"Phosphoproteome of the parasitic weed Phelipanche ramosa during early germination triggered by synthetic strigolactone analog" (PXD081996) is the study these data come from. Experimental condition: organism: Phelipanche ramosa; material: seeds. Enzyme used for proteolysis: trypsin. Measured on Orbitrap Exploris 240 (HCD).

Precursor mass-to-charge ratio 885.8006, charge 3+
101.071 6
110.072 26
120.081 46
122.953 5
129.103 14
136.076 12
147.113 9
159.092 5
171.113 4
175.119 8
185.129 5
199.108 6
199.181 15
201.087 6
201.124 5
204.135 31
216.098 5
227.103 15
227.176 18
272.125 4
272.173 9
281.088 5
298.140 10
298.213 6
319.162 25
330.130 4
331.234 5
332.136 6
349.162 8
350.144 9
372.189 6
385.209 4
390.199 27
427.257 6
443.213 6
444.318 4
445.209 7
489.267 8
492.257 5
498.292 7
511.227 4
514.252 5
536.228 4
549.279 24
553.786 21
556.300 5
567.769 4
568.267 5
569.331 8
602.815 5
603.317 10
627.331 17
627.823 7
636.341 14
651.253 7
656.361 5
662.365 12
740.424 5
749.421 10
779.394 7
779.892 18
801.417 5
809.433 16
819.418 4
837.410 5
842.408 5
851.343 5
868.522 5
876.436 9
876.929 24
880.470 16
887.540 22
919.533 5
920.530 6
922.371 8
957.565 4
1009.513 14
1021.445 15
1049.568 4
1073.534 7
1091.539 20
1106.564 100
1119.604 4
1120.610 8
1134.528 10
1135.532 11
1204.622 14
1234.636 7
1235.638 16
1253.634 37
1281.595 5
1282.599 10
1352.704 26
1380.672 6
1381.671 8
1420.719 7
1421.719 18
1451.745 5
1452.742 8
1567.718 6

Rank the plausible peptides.
LLSEAASYGAQLVVFPEAFIGGYPR - 0.99

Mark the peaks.
- 1106.564: y10
- 120.081: imm F
- 1253.634: y11
- 1352.704: y12
- 549.279: y5
- 553.786: y10++
- 1091.539: b11
- 227.176: b2
- 880.470: y8
- 809.433: y7
- 227.103: int PE
- 199.181: a2
- 1204.622: b12
- 1009.513: y9
- 662.365: y6
- 136.076: imm Y
- 298.140: int PEA
- 272.173: y2
- 175.119: y1
- 1073.534: b11-H2O
- 445.209: int FPEA
- 199.108: int PE-CO
- 101.071: imm Q
- 201.087: int EA
- 492.257: y4
- 201.124: int LS
- 272.125: int EAA
- 171.113: int IG

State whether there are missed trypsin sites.
No, none.

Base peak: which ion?
The peak at m/z 1106.564 is y10: the last 10 residues (PEAFIGGYPR), charge 1+.